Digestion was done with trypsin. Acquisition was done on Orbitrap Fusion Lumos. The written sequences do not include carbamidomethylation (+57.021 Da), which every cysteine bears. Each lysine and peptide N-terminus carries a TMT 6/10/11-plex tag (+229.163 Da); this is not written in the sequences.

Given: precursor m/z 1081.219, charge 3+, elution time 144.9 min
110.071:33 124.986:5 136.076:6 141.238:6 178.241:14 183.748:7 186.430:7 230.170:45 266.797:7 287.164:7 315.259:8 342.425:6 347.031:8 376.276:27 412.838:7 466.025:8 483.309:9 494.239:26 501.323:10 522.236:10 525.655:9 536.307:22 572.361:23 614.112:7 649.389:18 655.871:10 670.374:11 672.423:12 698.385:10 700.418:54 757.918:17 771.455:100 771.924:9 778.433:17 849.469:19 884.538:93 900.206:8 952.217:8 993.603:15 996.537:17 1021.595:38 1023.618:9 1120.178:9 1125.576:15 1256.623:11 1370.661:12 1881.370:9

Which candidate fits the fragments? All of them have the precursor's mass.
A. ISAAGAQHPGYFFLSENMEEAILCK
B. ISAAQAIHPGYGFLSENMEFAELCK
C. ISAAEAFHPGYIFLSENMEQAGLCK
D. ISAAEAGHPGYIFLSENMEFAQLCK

The answer is B, ISAAQAIHPGYGFLSENMEFAELCK. Counting the matched b and y ions gives 6 for A, 17 for B, 5 for C and 5 for D.

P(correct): 99%
Fragment annotation: 110.07 = imm. H, 136.08 = imm. Y, 230.17 = tag ion, 315.26 = a1, 376.28 = y1, 483.31 = b3-H2O, 501.32 = b3, 522.24 = internal PGYGF, 536.31 = y2, 572.36 = b4, 649.39 = y3, 672.42 = a5, 698.39 = b12 2+, 700.42 = b5, 771.46 = b6, 771.92 = b13 2+, 778.43 = y4, 849.47 = y5, 884.54 = b7, 993.60 = a8, 996.54 = y6, 1021.60 = b8, 1125.58 = y7, 1256.62 = y8, 1370.66 = y9